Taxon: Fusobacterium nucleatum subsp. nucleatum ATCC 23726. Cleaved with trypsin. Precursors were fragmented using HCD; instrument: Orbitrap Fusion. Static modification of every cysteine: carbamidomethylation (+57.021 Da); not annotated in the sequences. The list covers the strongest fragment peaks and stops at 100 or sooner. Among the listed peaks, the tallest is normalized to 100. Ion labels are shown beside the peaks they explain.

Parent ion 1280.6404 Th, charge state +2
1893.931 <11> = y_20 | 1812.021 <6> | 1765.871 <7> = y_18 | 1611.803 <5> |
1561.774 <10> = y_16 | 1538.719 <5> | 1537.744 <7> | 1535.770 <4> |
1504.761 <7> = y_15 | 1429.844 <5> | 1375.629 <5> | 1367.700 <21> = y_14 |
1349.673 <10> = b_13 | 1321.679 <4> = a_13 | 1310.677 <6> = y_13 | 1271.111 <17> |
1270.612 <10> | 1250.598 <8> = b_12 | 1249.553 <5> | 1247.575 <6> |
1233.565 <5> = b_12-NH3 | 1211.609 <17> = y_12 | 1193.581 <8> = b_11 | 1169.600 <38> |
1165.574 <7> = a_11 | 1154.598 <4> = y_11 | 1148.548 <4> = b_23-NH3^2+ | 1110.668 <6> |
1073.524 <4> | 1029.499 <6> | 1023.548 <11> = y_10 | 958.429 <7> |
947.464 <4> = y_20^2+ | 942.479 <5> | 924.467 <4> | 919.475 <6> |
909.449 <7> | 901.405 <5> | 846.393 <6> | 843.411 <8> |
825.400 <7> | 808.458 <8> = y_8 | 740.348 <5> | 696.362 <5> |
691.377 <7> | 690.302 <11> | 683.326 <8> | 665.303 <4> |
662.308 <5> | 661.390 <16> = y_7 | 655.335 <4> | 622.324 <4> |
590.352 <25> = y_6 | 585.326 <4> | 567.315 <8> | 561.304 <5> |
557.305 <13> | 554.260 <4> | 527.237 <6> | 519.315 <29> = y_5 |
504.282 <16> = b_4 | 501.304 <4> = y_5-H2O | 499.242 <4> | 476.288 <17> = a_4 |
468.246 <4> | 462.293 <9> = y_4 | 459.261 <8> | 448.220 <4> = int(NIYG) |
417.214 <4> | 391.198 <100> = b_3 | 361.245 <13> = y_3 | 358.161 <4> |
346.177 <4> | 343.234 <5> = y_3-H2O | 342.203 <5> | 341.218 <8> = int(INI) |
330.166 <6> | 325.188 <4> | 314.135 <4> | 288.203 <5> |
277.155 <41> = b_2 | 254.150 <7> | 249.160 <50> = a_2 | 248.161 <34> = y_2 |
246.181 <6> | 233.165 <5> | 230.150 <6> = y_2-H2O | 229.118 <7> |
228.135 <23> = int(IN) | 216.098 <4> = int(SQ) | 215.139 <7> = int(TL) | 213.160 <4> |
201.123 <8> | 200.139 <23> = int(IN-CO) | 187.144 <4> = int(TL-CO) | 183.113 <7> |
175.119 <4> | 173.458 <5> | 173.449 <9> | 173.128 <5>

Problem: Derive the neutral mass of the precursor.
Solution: That works out to 2559.266 Da: (m/z − 1.00728) × 2.

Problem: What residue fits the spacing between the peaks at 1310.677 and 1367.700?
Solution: The peaks are 57.023 apart, matching glycine (G) with residue mass 57.021.

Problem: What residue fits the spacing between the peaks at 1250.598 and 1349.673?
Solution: The gap is 99.075, which matches valine (V), residue mass 99.068.

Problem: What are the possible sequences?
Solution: YINIYGAGFGHGVGMSQFAAGTLTK
Confidence: 99%

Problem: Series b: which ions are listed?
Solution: b2, b3, b4, b11, b12 and b13.

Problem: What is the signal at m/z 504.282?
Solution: The identity of the m/z 504.282 peak is b_4: the first 4 residues (YINI), charge 1+.

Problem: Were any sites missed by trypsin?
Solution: Missed sites: 0.

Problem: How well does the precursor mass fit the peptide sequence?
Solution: The calculated m/z equals 1280.6363; accordingly, the error equals +3.2 ppm.